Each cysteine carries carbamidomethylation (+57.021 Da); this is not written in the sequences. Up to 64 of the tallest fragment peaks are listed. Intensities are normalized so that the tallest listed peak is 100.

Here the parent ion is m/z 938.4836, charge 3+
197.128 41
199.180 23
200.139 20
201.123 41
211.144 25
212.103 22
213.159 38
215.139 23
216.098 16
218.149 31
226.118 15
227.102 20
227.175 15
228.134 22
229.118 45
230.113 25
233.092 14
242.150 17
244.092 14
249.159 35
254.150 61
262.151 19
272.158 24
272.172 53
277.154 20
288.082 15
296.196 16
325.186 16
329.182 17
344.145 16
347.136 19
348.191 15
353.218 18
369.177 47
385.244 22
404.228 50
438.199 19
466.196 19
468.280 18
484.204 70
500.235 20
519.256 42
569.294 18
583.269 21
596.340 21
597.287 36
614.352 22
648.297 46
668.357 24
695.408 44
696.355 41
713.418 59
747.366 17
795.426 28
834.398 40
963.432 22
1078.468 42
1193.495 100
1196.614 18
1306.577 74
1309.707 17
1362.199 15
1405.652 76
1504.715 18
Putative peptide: ASILTQVPVGDDLVVIDDESVEDWAK (99%)
Molecular formula: C124H197N29O45; Matched intensity: 75%; Backbone bonds with an ion: 17 of 25; Protein match: Gamma-DL-glutamyl hydrolase (pgdS, C7G5B1); Organism: Roseburia intestinalis; Neutral mass: 2812.429 Da; Residues the ladder does not order: A1-I3, T5-Q6, P8-D12, A25-K26
Assignments:
197.128 41 int VP
199.180 23 int IL-28
200.139 20 y2-18
201.123 41 y2-17
211.144 25 n/a
212.103 22 int TQ-18
213.159 38 int LV
215.139 23 int LT
216.098 16 n/a
218.149 31 y2
226.118 15 n/a
227.102 20 n/a
227.175 15 int IL
228.134 22 int QV
229.118 45 int DL
230.113 25 int TQ
233.092 14 n/a
242.150 17 n/a
244.092 14 n/a
249.159 35 n/a
254.150 61 b3-18
262.151 19 n/a
272.158 24 b3
272.172 53 n/a
277.154 20 n/a
288.082 15 int GDD
296.196 16 int VPV
325.186 16 int QVP
329.182 17 int TQV
344.145 16 int DDL
347.136 19 n/a
348.191 15 n/a
353.218 18 int VPVG
369.177 47 int PVGD
385.244 22 b4
404.228 50 y3
438.199 19 n/a
466.196 19 n/a
468.280 18 b5-18
484.204 70 int PVGDD
500.235 20 n/a
519.256 42 y4
569.294 18 n/a
583.269 21 n/a
596.340 21 b6-18
597.287 36 int PVGDDL
614.352 22 b6
648.297 46 y5
668.357 24 n/a
695.408 44 b7-18
696.355 41 n/a
713.418 59 b7
747.366 17 y6
795.426 28 n/a
834.398 40 y7
963.432 22 y8
1078.468 42 y9
1193.495 100 y10
1196.614 18 b12
1306.577 74 y11
1309.707 17 b13
1362.199 15 n/a
1405.652 76 y12
1504.715 18 y13

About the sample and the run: This one is from Roseburia intestinalis L1-82. Sample details: strain: L1-82; genome: PRJNA30005; medium: YCFA with 0.5% glucose; time: mid-exponential phase. Digest: trypsin. Spectra from Q Exactive, fragmentation method HCD.